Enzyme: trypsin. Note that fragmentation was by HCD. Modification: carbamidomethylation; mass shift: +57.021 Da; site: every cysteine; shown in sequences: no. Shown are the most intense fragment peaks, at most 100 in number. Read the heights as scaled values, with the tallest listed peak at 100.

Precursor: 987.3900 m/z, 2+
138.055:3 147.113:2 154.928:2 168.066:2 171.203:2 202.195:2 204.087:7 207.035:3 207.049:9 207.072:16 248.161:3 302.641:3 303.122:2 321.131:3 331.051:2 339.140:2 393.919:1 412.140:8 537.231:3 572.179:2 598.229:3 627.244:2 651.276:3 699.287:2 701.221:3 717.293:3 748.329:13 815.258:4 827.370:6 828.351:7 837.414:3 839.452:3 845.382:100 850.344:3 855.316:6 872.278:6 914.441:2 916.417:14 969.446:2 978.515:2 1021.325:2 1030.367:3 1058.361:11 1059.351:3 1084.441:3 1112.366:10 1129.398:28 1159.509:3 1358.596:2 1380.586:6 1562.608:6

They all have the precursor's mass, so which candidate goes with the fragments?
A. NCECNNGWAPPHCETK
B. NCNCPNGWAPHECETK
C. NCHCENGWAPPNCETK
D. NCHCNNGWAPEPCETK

Candidate C: NCHCENGWAPPNCETK.

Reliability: confident, 99%
Labelled peaks: {"y1": 147.113, "y2": 248.161, "b3": 412.140, "y4": 537.231, "b4": 572.179, "int. PPNCE": 598.229, "y5": 651.276, "b5": 701.221, "y6": 748.329, "b6": 815.258, "y7-H2O": 827.370, "y7-NH3": 828.351, "y7": 845.382, "y14++": 850.344, "b7": 872.278, "y8": 916.417, "a8": 1030.367, "b8": 1058.361, "b9-NH3": 1112.366, "b9": 1129.398, "y10": 1159.509}